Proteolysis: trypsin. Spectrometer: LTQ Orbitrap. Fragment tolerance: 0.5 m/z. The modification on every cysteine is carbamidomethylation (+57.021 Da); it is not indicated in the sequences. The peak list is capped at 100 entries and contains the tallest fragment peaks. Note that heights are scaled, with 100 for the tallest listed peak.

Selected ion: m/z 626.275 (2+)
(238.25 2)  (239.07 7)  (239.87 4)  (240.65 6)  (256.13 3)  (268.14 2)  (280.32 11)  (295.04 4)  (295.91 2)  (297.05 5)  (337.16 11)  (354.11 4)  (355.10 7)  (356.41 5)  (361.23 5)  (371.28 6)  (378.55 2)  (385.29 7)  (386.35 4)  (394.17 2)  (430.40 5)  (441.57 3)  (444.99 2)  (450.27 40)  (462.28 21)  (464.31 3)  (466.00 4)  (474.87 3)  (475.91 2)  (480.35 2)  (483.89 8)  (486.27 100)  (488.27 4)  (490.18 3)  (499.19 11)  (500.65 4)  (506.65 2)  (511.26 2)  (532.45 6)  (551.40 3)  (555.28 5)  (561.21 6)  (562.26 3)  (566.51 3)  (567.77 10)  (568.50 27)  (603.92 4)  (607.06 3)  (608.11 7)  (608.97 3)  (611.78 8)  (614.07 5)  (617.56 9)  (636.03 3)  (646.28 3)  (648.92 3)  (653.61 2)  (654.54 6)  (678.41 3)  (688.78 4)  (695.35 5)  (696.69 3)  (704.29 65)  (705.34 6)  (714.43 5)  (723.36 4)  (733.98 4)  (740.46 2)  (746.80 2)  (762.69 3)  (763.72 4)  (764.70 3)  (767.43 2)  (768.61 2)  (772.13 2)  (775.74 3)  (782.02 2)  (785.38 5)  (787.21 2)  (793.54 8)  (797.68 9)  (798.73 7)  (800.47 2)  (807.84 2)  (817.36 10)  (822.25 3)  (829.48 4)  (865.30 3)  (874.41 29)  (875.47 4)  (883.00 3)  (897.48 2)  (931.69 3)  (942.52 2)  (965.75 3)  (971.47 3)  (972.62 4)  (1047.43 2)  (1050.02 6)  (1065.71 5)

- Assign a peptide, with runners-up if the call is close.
  S(+79.97)LPGLPMDGER, confident

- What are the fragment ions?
  486.27 y9++, 704.29 y6, 450.27 b5-H3PO4, 874.41 y8, 280.32 b3-H3PO4, 337.16 b4-H3PO4, 817.36 y7, 617.56 precursor-H2O++, 705.34 y6 M+1, 361.23 y3, 875.47 y8 M+1, 971.47 y9, 678.41 b7-H3PO4

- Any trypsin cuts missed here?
  None.

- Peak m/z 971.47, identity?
  What appears at m/z 971.47 is y9, namely the last 9 residues (PGLPMDGER), charge 1+.